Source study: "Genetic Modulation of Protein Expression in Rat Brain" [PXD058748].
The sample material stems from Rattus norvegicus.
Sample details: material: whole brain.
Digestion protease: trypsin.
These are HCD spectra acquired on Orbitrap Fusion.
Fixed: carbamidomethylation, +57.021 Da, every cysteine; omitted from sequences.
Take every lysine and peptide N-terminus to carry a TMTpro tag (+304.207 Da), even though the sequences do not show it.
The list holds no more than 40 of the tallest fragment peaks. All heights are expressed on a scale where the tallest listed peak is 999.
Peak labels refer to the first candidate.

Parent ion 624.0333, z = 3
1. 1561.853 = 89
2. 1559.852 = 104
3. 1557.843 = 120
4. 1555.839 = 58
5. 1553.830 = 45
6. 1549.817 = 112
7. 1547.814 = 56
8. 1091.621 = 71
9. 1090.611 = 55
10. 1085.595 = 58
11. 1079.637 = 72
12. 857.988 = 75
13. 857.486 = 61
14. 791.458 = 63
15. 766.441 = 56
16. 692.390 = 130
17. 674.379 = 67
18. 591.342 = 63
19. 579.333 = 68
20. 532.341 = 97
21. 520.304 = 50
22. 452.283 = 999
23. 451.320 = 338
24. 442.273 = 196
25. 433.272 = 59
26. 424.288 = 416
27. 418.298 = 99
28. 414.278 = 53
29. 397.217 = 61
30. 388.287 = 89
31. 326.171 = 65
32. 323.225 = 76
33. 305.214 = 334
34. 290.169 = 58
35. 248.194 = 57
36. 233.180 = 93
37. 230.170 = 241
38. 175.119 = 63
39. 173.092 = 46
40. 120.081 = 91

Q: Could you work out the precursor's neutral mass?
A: 1869.078 Da [(m/z − 1.00728) × 3].

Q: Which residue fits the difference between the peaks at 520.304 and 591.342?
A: Delta = 71.038; match: alanine (A) (residue mass 71.037).

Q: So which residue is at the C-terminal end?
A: Lysine (K)

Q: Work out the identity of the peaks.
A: 305.214 cleaved tag; 433.272 b2; 451.320 y1; 520.304 b3; 591.342 b4; 674.379 b5-H2O; 692.390 b5; 791.458 b6; 1079.637 y6

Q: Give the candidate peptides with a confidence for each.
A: GASATVLEETRK - confident

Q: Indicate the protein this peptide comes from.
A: E3 ubiquitin-protein ligase HERC2 (Herc2, A0A0G2JUC9), residues 1839 to 1850.